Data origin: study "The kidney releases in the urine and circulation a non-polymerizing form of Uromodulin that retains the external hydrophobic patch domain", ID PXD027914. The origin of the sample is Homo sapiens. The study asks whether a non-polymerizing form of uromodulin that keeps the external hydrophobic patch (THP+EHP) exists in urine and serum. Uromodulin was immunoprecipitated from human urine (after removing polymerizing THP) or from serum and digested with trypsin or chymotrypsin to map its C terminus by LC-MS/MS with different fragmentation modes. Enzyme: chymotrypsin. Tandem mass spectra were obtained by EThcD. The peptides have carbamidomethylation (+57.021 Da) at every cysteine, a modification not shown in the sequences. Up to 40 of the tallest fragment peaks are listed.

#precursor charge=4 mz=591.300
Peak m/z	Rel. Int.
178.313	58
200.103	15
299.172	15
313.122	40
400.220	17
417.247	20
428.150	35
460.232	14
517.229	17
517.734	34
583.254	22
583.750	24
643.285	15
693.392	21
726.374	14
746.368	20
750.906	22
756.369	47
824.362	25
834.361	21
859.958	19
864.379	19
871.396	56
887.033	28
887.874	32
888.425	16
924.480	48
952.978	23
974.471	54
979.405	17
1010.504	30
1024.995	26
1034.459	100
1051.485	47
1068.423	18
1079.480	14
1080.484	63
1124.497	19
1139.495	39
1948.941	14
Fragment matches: 924.480 is y17++ | 200.103 is b2 +AQ | 299.172 is b3 +V | 400.220 is b4 +T | 417.247 is c4 | 746.368 is c7 +DVD | 693.392 is c14++ | 750.906 is c15++ +D | 859.958 is c17++ +AF
Candidates, best first:
#1 AQVTDVDKAVAAAKDAFENGRW	0.90
Theoretical neutral mass: 2361.1713 Da; Share of listed intensity explained: 17%; Taxon: Homo sapiens; Residues the ladder does not order: A1-Q2, V6-D7, K8-K14, A16-F17, E18-W22